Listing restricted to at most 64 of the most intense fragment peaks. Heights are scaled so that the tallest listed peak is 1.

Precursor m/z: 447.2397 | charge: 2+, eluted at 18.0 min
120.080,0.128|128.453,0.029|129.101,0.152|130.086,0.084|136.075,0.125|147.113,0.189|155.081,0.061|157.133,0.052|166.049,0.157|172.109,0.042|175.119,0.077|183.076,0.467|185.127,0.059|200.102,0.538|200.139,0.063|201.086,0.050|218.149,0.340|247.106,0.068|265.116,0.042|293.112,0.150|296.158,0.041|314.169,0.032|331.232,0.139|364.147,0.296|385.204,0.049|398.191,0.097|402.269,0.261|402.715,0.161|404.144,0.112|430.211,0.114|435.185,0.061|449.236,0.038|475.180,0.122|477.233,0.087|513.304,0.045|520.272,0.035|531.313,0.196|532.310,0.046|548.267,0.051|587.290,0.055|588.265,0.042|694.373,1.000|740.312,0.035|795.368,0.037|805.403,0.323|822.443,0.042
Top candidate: AQYEALAK
Estimated probability: 99%
Mods: none
Bonds covered: 6 of 7
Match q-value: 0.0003
Source protein: COP9 signalosome complex subunit 4 (csn-4, Q9N359)
Order taken from the database: A1-Q2
Peak labels:
mz,ion
129.101,y1-18
130.086,y1-17
136.075,imm(Y)
147.113,y1
157.133,AL-28 internal
172.109,a2
183.076,b2-17
185.127,AL internal
200.102,b2
200.139,y2-18
201.086,EA internal
218.149,y2
265.116,YE-28 internal
293.112,YE internal
296.158,EAL-18 internal
314.169,EAL internal
331.232,y3
364.147,YEA internal
385.204,EALA internal
402.269,y4
402.715,y7-18(2+)
475.180,b4-17
477.233,YEAL internal
513.304,y5-18
531.313,y5
694.373,y6
805.403,y7-17

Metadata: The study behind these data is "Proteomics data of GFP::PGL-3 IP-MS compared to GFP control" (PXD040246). Organism: Caenorhabditis elegans. The sample: material: embryos; treatment: heat stress (26 °C); extract: GFP-Trap immunoprecipitation. Enzymatic digestion was performed using trypsin. The fragmentation method was HCD, and the measurements were made on Orbitrap Exploris 480.